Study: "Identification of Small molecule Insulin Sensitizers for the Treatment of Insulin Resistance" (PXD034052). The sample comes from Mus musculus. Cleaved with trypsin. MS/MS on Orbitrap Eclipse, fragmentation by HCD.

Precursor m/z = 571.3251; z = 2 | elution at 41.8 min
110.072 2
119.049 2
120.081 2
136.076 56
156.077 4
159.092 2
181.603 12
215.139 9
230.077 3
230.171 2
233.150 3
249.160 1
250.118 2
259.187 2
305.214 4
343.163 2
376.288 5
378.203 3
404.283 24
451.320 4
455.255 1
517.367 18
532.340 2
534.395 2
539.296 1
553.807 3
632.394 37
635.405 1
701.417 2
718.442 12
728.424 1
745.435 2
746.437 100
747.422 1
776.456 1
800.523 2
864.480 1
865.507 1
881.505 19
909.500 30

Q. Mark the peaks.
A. immonium Y 136.076, y2-H2O 215.139, internal DN 230.077, y2 233.150, tag ion 305.214, internal LDN 343.163, a1 376.288, y3-H2O 378.203, b1 404.283, b2 517.367, b3 632.394, a4 718.442, b4-H2O 728.424, b4 746.437, a5 881.505, b5 909.500

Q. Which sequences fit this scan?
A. [TMTpro]-VLDNYLT
Match probability: 95%

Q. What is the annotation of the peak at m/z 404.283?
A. The ion b1 gives the peak at m/z 404.283; it corresponds to the first residue (V), charge 1+.